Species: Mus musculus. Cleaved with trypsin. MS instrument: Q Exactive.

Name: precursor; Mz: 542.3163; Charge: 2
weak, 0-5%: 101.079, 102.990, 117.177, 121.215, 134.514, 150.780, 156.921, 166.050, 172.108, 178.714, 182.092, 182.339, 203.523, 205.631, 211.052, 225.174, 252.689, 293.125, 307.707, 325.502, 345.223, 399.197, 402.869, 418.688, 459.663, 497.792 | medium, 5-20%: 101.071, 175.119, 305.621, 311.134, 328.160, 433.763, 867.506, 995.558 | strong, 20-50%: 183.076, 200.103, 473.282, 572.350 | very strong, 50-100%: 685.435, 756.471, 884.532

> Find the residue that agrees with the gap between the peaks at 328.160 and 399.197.
Taking the difference yields 71.037, in agreement with alanine (A), residue mass 71.037.

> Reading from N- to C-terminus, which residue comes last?
The residue is arginine (R).

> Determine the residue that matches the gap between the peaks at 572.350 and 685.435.
A difference of 113.085 is observed; it matches leucine or isoleucine (L/I), residue mass 113.084.

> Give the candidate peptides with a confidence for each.
AQQALVQK[Acetyl]R (prob. 99%)

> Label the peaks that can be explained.
y1 = 175.12; y2 = 345.22; y3 = 473.28; y4 = 572.35; y5 = 685.44; y6 = 756.47; y7 = 884.53; b2 = 200.10; b3 = 328.16; b4 = 399.20; y7-NH3 = 867.51; y8-NH3 = 995.56; b2-H2O = 182.09; b2-NH3 = 183.08; b3-NH3 = 311.13; a2 = 172.11; imm Q = 101.07

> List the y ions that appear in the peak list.
y1, y2, y3, y4, y5, y6 and y7.